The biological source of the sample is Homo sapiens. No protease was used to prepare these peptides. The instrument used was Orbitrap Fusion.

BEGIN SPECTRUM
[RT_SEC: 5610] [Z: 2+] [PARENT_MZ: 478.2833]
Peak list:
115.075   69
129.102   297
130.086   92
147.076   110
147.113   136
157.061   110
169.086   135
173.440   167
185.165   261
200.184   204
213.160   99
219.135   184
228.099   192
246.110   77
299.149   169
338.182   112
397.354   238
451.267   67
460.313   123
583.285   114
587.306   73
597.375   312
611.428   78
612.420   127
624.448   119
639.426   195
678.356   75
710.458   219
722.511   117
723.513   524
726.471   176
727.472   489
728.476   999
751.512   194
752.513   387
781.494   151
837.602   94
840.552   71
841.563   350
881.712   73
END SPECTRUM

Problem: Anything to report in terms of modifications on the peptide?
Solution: No, none to report.

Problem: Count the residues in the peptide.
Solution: It contains 9 residues.

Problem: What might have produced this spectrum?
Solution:
* SSALHSLLK (confidence 99%)

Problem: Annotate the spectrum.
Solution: 129.102 y1-H2O+, 130.086 y1-NH3+, 147.076 a2+, 147.113 y1+, 157.061 b2-H2O+, 228.099 b3-H2O+, 246.110 b3+, 338.182 LHS internal, 451.267 LHSL internal, 460.313 y4+, 583.285 b6+, 597.375 y5+, 678.356 b7-H2O+, 710.458 y6+, 781.494 y7+

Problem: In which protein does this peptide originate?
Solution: Protein virilizer homolog (VIRMA, Q69YN4), residues 1372 to 1380.

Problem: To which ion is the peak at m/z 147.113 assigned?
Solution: Identity of m/z 147.113: y1+ - the last residue (K), charge 1+.

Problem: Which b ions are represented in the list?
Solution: b3 and b6.